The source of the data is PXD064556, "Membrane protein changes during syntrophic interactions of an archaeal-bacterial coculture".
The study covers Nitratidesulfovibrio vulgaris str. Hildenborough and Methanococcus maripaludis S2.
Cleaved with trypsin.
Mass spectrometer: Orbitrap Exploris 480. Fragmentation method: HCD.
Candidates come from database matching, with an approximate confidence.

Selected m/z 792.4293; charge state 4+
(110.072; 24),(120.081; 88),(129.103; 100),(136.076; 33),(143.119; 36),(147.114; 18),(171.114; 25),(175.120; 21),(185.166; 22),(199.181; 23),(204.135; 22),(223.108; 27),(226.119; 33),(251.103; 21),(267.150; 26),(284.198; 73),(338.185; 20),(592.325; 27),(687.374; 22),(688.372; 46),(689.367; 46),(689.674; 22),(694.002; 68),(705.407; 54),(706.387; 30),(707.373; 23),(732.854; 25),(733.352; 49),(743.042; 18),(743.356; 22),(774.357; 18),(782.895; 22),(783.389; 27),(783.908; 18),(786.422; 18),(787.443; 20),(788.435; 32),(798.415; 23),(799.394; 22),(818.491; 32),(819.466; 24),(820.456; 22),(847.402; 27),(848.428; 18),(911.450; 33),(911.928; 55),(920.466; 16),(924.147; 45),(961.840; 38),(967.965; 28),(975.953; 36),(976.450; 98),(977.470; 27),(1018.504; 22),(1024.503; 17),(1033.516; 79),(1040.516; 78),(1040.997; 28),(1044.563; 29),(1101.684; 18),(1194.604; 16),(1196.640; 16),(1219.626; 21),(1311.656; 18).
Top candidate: GLILGGGVIHAIPELEGTQDGVELSHEAAVGK
Chance of being right: 90%
Mods: none; Chemical formula: C139H228N38O46; Mass error: +6.7 ppm; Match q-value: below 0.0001; Protein: SUF system FeS cluster assembly SufBD core domain-containing protein (DVU_1021, Q72DA8); Location: 301-332; Measured neutral mass: 3165.688 Da
Interpreted peaks: {"y1-H2O": 129.10, "y20++": 1033.52, "b3": 284.20, "y28+++": 924.15, "y29+++": 961.84, "a2": 143.12, "y18-H2O++": 911.45, "b2": 171.11, "immonium H": 110.07, "y8": 798.42, "y2": 204.14, "y16++": 799.39, "internal LSH": 338.19, "y1": 147.11, "y13": 1311.66, "b12": 1101.68, "y20-H2O++": 1024.50, "y18++": 920.47, "y12": 1196.64}